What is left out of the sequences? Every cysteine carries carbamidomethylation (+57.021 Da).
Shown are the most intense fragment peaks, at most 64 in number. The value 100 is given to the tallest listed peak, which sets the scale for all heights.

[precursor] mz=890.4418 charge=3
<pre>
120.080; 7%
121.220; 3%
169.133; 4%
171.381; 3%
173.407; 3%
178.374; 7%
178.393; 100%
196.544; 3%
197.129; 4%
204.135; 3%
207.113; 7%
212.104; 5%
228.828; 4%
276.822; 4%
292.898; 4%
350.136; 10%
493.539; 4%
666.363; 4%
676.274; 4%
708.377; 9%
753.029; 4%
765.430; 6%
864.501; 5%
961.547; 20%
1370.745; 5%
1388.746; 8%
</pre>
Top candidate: SFDVDGLDPSFTPATGTPVVGGLTYR (tentative, 60%)
What each peak is:
- 666.363: y6+
- 765.430: y7+
- 864.501: y8+
- 961.547: y9+
- 1388.746: y14+
- 350.136: b3+
- 1370.745: y14-H2O+
- 207.113: a2+
- 120.080: imm F

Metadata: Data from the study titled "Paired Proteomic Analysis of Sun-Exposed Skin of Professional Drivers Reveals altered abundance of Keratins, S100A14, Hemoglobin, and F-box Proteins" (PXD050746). The origin of the sample is Homo sapiens. Experimental condition: material: facial skin (microdermabrasion sample). The protease used was trypsin. Precursors were fragmented using HCD; instrument: Orbitrap Fusion Lumos.